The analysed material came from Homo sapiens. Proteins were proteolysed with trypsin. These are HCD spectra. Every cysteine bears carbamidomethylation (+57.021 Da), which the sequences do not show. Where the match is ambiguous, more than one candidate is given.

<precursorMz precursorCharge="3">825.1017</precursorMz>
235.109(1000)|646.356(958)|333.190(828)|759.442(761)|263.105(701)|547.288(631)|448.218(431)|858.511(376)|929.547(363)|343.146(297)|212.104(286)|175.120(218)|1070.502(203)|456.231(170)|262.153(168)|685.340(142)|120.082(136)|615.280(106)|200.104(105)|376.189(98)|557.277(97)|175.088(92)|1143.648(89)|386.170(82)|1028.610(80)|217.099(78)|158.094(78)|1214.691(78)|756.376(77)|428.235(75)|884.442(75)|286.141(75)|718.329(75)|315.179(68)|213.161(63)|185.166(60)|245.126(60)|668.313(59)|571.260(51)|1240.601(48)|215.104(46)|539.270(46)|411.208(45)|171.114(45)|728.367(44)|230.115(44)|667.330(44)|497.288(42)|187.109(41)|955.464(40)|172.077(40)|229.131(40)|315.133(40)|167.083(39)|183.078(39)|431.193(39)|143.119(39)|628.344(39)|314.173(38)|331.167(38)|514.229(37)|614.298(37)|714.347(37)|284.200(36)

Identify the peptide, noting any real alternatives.
DFIPNMITGAAQADVAVLVVDASR - 99%

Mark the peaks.
a2 at 235.109 | y6 at 646.356 | y3 at 333.190 | y7 at 759.442 | b2 at 263.105 | y5 at 547.288 | y4 at 448.218 | y8 at 858.511 | y9 at 929.547 | internal-PNM at 343.146 | internal-PN at 212.104 | y1 at 175.120 | internal-IPNM at 456.231 | y2 at 262.153 | F immonium at 120.082 | internal-AQ at 200.104 | b3 at 376.189 | internal-PNMIT at 557.277 | y11 at 1143.648 | internal-AQAD at 386.170 | y10 at 1028.610 | y1-NH3 at 158.094 | y12 at 1214.691 | internal-ADV at 286.141 | b6 at 718.329 | y3-H2O at 315.179 | internal-VL at 213.161 | internal-VL-CO at 185.166 | y2-NH3 at 245.126 | internal-DV at 215.104 | internal-VA at 171.114 | internal-TGA at 230.115 | internal-DV-CO at 187.109 | internal-QAD at 315.133 | y4-NH3 at 431.193 | internal-VA-CO at 143.119 | y6-H2O at 628.344 | internal-VVD at 314.173 | internal-PNMITG at 614.298 | internal-AVL at 284.200

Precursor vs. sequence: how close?
The m/z should be 825.0967 in theory, so the error is +6.1 ppm.